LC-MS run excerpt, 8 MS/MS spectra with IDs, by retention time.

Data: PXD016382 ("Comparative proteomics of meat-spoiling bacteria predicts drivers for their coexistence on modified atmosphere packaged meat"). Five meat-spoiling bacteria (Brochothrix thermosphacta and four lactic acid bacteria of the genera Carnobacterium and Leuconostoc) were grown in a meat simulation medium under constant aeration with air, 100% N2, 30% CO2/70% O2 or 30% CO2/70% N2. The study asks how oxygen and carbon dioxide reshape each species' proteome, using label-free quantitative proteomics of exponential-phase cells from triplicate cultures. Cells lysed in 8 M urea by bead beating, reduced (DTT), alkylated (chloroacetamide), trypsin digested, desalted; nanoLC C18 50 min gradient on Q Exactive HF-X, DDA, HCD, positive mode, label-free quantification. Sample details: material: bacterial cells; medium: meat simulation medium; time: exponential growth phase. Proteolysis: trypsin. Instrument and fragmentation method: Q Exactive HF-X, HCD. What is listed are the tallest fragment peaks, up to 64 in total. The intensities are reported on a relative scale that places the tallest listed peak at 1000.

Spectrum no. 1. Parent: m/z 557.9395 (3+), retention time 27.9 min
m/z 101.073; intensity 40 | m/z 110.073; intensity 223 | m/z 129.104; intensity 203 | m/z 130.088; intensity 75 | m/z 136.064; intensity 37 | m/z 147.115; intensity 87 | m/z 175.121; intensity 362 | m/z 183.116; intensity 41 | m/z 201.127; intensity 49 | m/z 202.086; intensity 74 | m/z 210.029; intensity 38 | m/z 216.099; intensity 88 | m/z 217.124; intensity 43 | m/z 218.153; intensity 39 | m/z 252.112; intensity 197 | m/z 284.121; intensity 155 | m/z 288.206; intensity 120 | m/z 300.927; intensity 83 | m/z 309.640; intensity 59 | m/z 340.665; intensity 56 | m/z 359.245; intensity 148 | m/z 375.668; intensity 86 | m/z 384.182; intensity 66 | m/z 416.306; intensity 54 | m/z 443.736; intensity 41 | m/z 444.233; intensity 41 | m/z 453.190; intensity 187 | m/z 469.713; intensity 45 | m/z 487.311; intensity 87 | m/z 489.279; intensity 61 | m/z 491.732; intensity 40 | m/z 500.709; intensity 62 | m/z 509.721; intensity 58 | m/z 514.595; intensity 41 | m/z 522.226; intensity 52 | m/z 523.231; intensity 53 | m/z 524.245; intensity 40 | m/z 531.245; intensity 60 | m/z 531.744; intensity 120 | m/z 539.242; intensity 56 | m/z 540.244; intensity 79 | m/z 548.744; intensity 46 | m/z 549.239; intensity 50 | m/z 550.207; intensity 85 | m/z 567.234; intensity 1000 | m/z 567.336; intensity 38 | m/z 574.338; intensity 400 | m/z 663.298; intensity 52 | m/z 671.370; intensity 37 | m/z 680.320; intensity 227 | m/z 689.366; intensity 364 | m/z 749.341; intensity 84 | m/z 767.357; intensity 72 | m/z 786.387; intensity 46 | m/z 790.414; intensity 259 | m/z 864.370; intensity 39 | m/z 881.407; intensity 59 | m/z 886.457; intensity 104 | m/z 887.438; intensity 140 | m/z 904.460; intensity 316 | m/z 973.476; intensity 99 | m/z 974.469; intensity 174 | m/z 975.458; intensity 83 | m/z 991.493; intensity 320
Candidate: HNSNNLSNTDSQALR picked at isotope +1
Assignment confidence: 0.99
Fragment assignments:
imm(Q): 101.073
imm(H): 110.073
y1: 175.121
internal-LS-H2O: 183.116
internal-LS: 201.127
internal-NS: 202.086
internal-NT: 216.099
b2: 252.112
b5(2+): 284.121
y2: 288.206
b6(2+): 340.665
y3: 359.245
b7-NH3(2+): 375.668
b7(2+): 384.182
b4: 453.190
b9(2+): 491.732
a5: 539.242
a5 13C: 540.244
b10(2+): 549.239
b5-NH3: 550.207
b5: 567.234
y5: 574.338
b6-NH3: 663.298
b6: 680.320
y6: 689.366
b7-H2O: 749.341
b7: 767.357
y7: 790.414
b8-NH3: 864.370
y8-H2O: 886.457
y8-NH3: 887.438
y8: 904.460
y9-H2O: 973.476
y9-NH3: 974.469
y9: 991.493

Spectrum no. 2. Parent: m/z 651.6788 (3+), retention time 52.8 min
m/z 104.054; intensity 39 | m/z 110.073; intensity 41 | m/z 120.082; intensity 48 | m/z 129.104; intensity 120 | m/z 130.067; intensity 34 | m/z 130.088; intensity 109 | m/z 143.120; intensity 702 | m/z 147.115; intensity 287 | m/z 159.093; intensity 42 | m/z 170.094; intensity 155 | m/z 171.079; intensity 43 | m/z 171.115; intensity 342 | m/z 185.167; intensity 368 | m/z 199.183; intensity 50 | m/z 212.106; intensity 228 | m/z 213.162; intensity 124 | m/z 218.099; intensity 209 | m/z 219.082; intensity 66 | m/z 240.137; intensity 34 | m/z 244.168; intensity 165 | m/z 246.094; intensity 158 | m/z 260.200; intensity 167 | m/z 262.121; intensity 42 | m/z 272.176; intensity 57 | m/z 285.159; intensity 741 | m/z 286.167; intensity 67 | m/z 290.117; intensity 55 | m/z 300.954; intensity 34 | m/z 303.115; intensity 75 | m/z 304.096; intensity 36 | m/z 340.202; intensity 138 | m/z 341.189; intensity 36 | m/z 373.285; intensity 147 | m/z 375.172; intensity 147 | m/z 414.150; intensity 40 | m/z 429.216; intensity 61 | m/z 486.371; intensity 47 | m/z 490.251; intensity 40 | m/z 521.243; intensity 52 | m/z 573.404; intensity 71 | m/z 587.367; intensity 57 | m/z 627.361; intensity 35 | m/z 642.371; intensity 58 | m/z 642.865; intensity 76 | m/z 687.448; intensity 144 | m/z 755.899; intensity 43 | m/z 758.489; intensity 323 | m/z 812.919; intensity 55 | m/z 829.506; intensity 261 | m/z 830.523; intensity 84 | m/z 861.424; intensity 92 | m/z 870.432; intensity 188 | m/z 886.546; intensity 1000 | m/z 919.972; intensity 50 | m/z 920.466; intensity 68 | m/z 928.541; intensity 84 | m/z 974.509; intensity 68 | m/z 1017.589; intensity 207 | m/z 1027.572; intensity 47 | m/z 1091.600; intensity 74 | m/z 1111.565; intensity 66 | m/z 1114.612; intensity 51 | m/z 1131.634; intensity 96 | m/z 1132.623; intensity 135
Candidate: IVDNGTLQHLEEISMPR picked at isotope +1
Assignment confidence: 0.90
Fragment assignments:
imm(M): 104.054
imm(H): 110.073
a2: 185.167
b2: 213.162
y2: 272.176
y4: 490.251
y13(2+): 755.899
y14(2+): 812.919
y7: 861.424
y15(2+): 870.432
y16(2+): 919.972
y16(2+) 13C: 920.466
y8: 974.509
b10: 1091.600
y9: 1111.565

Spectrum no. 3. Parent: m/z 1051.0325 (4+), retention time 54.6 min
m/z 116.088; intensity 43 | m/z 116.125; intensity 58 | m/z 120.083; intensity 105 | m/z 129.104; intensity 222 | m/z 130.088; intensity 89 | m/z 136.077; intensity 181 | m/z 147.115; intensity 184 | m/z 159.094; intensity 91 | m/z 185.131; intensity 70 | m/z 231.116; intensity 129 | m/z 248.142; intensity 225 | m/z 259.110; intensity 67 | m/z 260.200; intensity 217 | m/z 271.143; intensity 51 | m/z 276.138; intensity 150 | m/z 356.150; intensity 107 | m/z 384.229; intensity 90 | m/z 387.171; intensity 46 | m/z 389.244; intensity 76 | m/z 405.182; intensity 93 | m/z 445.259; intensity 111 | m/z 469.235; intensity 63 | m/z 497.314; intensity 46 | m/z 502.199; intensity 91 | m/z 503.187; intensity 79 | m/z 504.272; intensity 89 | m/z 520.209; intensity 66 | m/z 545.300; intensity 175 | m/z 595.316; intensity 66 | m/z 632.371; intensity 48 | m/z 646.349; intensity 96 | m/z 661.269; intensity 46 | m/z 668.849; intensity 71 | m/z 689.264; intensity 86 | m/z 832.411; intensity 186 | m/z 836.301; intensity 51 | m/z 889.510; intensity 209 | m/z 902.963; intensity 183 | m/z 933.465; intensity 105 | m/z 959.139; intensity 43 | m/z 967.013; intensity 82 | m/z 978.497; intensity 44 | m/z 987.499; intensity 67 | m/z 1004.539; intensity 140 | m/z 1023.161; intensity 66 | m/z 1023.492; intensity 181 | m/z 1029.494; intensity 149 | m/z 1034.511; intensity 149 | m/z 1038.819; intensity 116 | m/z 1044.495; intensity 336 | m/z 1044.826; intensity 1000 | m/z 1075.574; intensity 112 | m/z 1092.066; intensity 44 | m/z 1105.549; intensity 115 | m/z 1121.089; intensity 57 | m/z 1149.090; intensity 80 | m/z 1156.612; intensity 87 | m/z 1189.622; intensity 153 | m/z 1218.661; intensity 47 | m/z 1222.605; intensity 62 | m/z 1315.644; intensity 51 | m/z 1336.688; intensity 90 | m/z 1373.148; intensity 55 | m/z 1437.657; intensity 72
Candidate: IAAGAIAEDPQAHDLHYSLPAVAYTNYELATTGETPDSVK picked at isotope +1
Assignment confidence: 0.85
Runners-up: other (0.15)
Fragment assignments:
y1-H2O: 129.104
y1-NH3: 130.088
imm(Y): 136.077
y1: 147.115
b2: 185.131
internal-AAGA: 271.143
b5: 384.229
b6: 497.314
y5: 545.300
y6: 646.349
y8: 832.411
y9: 933.465
b19-H2O(2+): 978.497
b19(2+): 987.499
y10: 1034.511
y11: 1105.549
b22(2+): 1121.089
y37(3+): 1315.644

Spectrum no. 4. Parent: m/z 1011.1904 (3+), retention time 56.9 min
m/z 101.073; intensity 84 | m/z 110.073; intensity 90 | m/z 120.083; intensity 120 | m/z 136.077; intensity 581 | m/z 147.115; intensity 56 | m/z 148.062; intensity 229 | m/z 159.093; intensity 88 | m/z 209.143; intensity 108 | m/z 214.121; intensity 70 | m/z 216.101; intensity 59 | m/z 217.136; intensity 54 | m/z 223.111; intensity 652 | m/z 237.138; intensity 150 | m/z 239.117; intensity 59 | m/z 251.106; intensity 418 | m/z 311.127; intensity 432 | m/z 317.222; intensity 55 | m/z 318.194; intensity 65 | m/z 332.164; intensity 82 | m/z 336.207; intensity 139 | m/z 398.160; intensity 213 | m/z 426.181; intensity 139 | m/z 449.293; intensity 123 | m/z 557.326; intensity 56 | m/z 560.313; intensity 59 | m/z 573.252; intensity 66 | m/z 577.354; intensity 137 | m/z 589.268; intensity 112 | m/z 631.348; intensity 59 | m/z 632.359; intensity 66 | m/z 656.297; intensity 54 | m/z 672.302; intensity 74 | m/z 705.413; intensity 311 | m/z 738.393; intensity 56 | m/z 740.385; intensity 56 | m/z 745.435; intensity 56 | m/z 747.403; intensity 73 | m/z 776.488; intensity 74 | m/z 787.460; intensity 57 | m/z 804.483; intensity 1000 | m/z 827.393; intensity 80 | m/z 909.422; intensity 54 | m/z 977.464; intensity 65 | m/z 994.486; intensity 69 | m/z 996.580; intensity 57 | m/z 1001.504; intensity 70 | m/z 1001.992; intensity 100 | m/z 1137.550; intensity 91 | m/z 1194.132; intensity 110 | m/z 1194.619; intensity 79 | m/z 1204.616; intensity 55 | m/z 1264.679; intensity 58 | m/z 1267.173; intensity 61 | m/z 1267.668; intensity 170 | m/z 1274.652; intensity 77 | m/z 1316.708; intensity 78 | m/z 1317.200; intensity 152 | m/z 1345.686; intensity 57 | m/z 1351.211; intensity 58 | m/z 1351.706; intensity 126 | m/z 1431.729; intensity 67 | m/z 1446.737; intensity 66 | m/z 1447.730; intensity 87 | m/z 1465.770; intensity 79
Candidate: HVVLQQVPFSEQTASQIDLHQFVSYE picked at isotope +2
Assignment confidence: 0.90
Runners-up: HVVLQQVPFSEQTASQ(deam)IDLHQFVSYE picked at isotope +1 (0.05)
Fragment assignments for the leading candidate:
imm(Q): 101.073
imm(H): 110.073
imm(F): 120.083
imm(Y): 136.077
y1: 148.062
a2: 209.143
internal-SQ: 216.101
internal-SY-CO: 223.111
b2: 237.138
internal-SY: 251.106
y2: 311.127
b3-H2O: 318.194
internal-PFS: 332.164
b3: 336.207
y3: 398.160
b4: 449.293
b5: 577.354
internal-PFSEQ: 589.268
b6: 705.413
b13-H2O(2+): 738.393
b13(2+): 747.403
a7: 776.488
b7-NH3: 787.460
b7: 804.483
y7: 909.422
b11: 1264.679
b23(2+): 1316.708
b23(2+) 13C: 1317.200
b24-H2O(2+): 1351.211
b24-NH3(2+): 1351.706
y25(2+): 1446.737

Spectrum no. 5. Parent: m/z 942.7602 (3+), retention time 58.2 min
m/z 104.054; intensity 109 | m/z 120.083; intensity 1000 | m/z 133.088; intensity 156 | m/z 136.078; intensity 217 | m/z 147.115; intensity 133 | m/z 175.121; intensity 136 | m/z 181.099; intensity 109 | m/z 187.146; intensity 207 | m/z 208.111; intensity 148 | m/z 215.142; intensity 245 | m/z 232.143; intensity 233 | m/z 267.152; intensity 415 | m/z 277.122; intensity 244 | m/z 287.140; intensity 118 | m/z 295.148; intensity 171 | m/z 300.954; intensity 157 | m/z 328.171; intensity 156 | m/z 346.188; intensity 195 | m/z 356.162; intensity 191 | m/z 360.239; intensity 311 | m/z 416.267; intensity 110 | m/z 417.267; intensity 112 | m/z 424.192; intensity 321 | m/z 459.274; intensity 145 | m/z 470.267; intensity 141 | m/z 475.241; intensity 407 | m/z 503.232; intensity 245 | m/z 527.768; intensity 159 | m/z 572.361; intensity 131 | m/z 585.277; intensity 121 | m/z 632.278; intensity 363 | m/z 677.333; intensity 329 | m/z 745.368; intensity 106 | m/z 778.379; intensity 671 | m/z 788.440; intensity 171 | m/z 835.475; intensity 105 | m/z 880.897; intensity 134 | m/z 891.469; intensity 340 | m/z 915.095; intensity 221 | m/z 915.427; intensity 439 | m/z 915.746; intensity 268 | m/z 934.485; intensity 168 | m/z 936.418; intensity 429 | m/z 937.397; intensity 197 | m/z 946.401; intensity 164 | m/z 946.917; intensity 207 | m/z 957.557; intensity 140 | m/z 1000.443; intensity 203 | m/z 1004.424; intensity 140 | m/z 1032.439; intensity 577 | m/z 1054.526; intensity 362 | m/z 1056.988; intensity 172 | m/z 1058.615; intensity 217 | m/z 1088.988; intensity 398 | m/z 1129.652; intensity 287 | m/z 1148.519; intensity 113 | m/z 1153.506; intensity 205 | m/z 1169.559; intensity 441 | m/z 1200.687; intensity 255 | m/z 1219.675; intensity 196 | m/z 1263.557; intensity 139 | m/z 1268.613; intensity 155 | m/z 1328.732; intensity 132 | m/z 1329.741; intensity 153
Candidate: QPFFELGDMTDEM(ox)VDYLTSDDGRK picked at isotope +1
Assignment confidence: 0.95
Fragment assignments:
imm(M): 104.054
imm(F): 120.083
imm(Y): 136.078
y1: 147.115
internal-LT-CO: 187.146
b2-H2O: 208.111
internal-LT: 215.142
internal-FF-CO: 267.152
internal-FE: 277.122
y5-NH3(2+): 287.140
internal-FF: 295.148
b3-NH3: 356.162
y3: 360.239
internal-FFE: 424.192
b4-NH3: 503.232
y9(2+): 527.768
y10(2+): 585.277
b5-NH3: 632.278
y6: 677.333
b6-NH3: 745.368
y7: 778.379
y15(2+): 880.897
y8: 891.469
prec-H2O(3+): 936.418
y18-CH4SO(2+): 1000.443
y18(2+): 1032.439
y9: 1054.526
y19-CH4SO(2+): 1056.988
y19(2+): 1088.988
b10-H2O: 1148.519
y20(2+): 1153.506
y10: 1169.559
b11-H2O: 1263.557
y11: 1268.613

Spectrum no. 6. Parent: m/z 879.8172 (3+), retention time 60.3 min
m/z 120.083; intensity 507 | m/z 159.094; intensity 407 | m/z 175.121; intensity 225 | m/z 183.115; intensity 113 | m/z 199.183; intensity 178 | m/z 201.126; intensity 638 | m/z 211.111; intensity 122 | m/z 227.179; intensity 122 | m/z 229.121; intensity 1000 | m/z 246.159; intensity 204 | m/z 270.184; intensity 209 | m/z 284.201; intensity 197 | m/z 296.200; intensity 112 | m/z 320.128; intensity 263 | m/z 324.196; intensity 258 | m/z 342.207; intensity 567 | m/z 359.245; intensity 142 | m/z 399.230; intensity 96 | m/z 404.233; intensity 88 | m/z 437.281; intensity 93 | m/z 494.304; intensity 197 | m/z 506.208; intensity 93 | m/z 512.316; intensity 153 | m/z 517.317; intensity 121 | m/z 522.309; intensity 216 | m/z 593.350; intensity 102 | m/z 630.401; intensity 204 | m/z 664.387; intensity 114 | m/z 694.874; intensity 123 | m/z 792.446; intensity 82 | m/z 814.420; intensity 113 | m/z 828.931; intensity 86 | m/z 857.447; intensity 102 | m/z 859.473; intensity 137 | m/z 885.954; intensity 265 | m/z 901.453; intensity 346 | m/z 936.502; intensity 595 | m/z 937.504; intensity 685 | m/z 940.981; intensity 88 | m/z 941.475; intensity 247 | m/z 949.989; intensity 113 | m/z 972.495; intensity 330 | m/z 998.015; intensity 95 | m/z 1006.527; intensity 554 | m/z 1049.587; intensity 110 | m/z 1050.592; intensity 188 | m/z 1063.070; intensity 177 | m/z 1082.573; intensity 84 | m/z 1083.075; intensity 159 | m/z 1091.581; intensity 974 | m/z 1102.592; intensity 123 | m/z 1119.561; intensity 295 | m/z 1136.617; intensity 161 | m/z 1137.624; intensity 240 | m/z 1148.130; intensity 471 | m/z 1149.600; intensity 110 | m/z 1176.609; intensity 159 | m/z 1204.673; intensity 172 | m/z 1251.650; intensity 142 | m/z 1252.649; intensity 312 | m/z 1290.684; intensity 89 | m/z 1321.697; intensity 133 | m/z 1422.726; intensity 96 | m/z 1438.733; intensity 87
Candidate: EVILGILQGGPHTGYEINDILQTR picked at isotope +1
Assignment confidence: 0.99
Fragment assignments:
y1: 175.121
internal-IL-CO: 199.183
a2: 201.126
b2-H2O: 211.111
internal-IL: 227.179
b2: 229.121
internal-ILG: 284.201
b3-H2O: 324.196
b3: 342.207
y3: 404.233
b4-H2O: 437.281
b5-H2O: 494.304
b5: 512.316
y4: 517.317
y5: 630.401
y14(2+): 828.931
y15(2+): 857.447
y7: 859.473
y16(2+): 885.954
b18-H2O(2+): 937.504
y17-H2O(2+): 940.981
y17-NH3(2+): 941.475
y17(2+): 949.989
y18-NH3(2+): 998.015
y18(2+): 1006.527
y19(2+): 1063.070
y20-H2O(2+): 1082.573
y20-NH3(2+): 1083.075
y20(2+): 1091.581
y21(2+): 1148.130
y22(2+): 1204.673
y11: 1321.697

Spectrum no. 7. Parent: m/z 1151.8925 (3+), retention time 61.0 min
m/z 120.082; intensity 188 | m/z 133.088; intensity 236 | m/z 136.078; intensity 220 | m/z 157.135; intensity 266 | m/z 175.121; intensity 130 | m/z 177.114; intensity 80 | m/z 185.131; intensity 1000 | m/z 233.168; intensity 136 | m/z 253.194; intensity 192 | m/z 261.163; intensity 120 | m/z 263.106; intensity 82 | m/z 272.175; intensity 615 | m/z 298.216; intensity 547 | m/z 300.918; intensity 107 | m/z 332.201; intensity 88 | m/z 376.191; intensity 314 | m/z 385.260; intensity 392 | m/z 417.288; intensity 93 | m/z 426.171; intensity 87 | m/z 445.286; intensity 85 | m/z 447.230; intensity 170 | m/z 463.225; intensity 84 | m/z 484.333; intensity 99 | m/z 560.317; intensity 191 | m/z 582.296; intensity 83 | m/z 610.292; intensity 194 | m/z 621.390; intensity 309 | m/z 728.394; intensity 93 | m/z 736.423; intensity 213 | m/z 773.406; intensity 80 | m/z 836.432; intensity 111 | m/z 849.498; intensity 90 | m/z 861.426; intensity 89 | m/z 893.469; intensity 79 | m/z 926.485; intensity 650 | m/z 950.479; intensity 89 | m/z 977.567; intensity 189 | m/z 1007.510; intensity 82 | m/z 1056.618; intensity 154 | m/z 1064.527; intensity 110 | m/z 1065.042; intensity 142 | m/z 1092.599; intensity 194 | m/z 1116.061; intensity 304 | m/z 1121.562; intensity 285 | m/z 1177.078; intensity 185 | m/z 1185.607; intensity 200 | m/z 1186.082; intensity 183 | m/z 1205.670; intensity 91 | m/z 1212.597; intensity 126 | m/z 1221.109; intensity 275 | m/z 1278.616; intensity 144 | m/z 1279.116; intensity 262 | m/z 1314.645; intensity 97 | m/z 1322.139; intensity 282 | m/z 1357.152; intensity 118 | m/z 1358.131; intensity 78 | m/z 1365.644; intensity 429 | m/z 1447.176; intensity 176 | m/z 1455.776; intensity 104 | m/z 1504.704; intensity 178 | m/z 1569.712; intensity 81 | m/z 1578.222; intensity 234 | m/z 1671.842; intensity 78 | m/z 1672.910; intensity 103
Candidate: IAIFDYSSDAQNNNDLSESYIDQIDHVLPR picked at isotope +1
Assignment confidence: 0.99
Fragment assignments:
imm(F): 120.082
imm(Y): 136.078
a2: 157.135
y1: 175.121
b2: 185.131
internal-IF-CO: 233.168
internal-IF: 261.163
internal-FD: 263.106
y2: 272.175
b3: 298.216
internal-AIF: 332.201
internal-IFD: 376.191
y3: 385.260
a4: 417.288
internal-FDY: 426.171
b4: 445.286
internal-AIFD: 447.230
y4: 484.333
b5: 560.317
y5: 621.390
y12(2+): 728.394
y6: 736.423
y14(2+): 836.432
y7: 849.498
y16(2+): 950.479
y8: 977.567
y17(2+): 1007.510
y18(2+): 1064.527
y9: 1092.599
y19(2+): 1121.562
y20-NH3(2+): 1177.078
y20(2+): 1185.607
y10: 1205.670
y21-NH3(2+): 1212.597
y21(2+): 1221.109
y22(2+): 1278.616
y22(2+) 13C: 1279.116
y23(2+): 1322.139
y24-NH3(2+): 1357.152
y24(2+): 1365.644
y25(2+): 1447.176
y12: 1455.776
y26(2+): 1504.704
y27-NH3(2+): 1569.712
y27(2+): 1578.222
y14: 1671.842

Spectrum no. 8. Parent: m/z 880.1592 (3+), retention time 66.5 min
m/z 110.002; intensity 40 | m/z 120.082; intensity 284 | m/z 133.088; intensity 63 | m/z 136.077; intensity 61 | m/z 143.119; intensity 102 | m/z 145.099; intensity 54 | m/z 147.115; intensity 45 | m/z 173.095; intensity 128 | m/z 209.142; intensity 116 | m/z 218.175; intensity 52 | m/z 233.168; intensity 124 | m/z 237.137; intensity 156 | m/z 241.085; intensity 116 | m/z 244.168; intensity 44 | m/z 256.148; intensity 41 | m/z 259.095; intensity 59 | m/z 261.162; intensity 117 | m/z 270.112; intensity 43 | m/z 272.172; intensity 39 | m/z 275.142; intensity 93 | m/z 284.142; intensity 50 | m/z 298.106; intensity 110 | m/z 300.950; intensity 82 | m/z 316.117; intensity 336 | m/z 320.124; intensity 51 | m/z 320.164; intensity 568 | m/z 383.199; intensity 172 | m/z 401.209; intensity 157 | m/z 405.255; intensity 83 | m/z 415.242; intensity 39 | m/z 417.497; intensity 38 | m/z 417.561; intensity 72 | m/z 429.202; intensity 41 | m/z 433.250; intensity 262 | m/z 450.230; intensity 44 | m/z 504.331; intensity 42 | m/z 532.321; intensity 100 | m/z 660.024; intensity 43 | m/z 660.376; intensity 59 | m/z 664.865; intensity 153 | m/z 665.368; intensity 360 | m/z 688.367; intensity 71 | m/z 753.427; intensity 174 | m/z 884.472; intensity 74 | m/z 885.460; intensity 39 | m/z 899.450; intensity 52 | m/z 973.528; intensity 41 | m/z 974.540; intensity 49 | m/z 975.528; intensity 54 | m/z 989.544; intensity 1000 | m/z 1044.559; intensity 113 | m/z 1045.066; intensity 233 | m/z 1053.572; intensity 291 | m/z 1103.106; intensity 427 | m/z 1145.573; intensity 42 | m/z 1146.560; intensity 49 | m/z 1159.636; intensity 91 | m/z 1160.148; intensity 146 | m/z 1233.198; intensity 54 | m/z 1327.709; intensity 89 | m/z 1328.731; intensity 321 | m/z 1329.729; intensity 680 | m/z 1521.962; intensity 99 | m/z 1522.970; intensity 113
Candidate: TAFIVQPLFDYLSQPRPAALFSR picked at isotope +1
Assignment confidence: 0.90
Fragment assignments:
imm(F): 120.082
imm(Y): 136.077
a2: 145.099
b2: 173.095
internal-FI-CO: 233.168
internal-FI: 261.162
b3: 320.164
a4: 405.255
b4-H2O: 415.242
b4: 433.250
b5: 532.321
b6: 660.376
y13(2+): 753.427
y15(2+): 884.472
y17(2+): 989.544
y18-H2O(2+): 1044.559
y18-NH3(2+): 1045.066
y18(2+): 1053.572
y19(2+): 1103.106